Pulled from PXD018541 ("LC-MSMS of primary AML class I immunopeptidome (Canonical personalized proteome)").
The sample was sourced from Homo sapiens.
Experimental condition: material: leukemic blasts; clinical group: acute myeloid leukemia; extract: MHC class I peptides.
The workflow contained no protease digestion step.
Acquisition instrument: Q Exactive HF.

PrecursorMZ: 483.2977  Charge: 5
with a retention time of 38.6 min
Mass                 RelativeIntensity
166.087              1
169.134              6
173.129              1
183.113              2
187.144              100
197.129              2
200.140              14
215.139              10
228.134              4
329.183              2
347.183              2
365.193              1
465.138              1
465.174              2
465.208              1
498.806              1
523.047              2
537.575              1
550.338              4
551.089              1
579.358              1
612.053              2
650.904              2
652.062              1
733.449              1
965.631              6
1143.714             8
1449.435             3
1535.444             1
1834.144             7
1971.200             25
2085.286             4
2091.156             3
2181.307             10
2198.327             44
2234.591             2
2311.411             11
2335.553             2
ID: TINIHKRIHGVGFKKRAPRAL - 0.90
Monoisotopic mass: 2411.4502 Da; Share of listed intensity explained: 83%; Backbone bonds with an ion: 6 of 20; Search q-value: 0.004; Source protein: Large ribosomal subunit protein eL31 (RPL31, P62899); Protein positions: 26-46; Observed mass: 2411.452 Da; Stretches of unproven order: K6-V11, G12-L21
Ions assigned: 1143.714 [y10] | 1834.144 [y16] | 612.053 [y16^3] | 1971.200 [y17] | 2198.327 [y19] | 733.449 [y19^3] | 2311.411 [y20] | 215.139 [b2] | 329.183 [b3] | 2181.307 [y19-17] | 197.129 [b2-18] | 187.144 [a2] | 200.140 [int(IN-28)] | 228.134 [int(IN)] | 365.193 [int(NIH)]